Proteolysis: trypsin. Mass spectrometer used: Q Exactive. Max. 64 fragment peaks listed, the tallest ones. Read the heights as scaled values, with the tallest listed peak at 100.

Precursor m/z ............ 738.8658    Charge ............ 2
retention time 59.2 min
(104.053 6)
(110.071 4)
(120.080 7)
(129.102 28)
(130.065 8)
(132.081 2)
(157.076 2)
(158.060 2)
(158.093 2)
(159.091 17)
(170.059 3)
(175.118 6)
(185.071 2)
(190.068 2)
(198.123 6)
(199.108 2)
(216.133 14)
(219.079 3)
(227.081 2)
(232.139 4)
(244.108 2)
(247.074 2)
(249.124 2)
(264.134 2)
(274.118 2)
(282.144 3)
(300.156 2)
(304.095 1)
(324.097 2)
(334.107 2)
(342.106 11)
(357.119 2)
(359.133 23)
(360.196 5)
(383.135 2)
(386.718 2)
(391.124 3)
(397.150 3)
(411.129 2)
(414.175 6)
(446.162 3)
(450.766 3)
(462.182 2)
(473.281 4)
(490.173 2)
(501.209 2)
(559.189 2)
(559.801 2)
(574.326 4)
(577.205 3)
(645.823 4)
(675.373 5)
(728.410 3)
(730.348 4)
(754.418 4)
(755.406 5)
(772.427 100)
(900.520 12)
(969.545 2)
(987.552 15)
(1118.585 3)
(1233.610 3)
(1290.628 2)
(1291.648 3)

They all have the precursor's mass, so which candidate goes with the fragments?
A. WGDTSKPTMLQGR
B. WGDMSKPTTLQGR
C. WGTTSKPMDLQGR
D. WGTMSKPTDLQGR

B, sequence WGDMSKPTTLQGR. Matched b and y fragment ions: 11 for A, 20 for B, 8 for C and 8 for D.

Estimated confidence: firm
Ion assignments: 772.427 -> y7; 359.133 -> b3; 159.091 -> Imm-W; 987.552 -> y9; 216.133 -> int SK; 900.520 -> y8; 104.053 -> Imm-M; 175.118 -> y1; 198.123 -> int SK-H2O; 675.373 -> y6; 755.406 -> y7-NH3; 360.196 -> y3; 232.139 -> y2; 473.281 -> y4; 574.326 -> y5; 754.418 -> y7-H2O; 645.823 -> y12 2+; 730.348 -> p-NH3 2+; 391.124 -> int GDMS; 282.144 -> int PTT-H2O; 1118.585 -> y10; 219.079 -> int MS; 450.766 -> y8 2+; 1233.610 -> y11; 577.205 -> b5; 559.189 -> b5-H2O; 386.718 -> y7 2+; 559.801 -> y10 2+; 1290.628 -> y12; 244.108 -> b2; 199.108 -> int PT; 158.093 -> y1-NH3; 300.156 -> int PTT; 969.545 -> y9-H2O; 334.107 -> int DMS; 247.074 -> int DM; 490.173 -> b4; 304.095 -> int GDM